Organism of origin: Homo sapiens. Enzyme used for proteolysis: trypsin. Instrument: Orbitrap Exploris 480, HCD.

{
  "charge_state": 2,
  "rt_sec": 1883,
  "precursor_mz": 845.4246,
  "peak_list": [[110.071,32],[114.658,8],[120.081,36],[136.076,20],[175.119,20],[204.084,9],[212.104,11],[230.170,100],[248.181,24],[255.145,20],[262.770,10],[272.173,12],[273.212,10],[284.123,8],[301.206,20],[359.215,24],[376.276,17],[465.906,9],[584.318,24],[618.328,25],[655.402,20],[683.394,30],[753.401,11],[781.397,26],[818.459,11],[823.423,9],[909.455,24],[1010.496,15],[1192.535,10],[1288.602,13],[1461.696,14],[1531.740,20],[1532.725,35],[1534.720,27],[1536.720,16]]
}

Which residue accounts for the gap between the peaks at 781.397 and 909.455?
Difference 128.058, in line with glutamine (Q) (residue mass 128.059).

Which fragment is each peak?
175.119,y1 +R
272.173,y2 +P
1288.602,y10
301.206,b1 +(+229.16)-A
618.328,b4 +TSE
781.397,b5 +Y
909.455,b6 +Q
1010.496,b7 +T
255.145,y2-17
273.212,a1
753.401,a5
120.081,immonium F
136.076,immonium Y
230.170,tag ion

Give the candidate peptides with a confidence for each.
(+229.16)-ATSEYQTFFNPR
Estimated probability: 0.99

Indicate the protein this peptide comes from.
Prothrombin (F2, P00734), residues 316 to 327.

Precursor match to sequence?
A theoretical m/z of 845.4253 puts the error at -0.9 ppm.

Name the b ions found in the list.
b1, b4, b5, b6 and b7.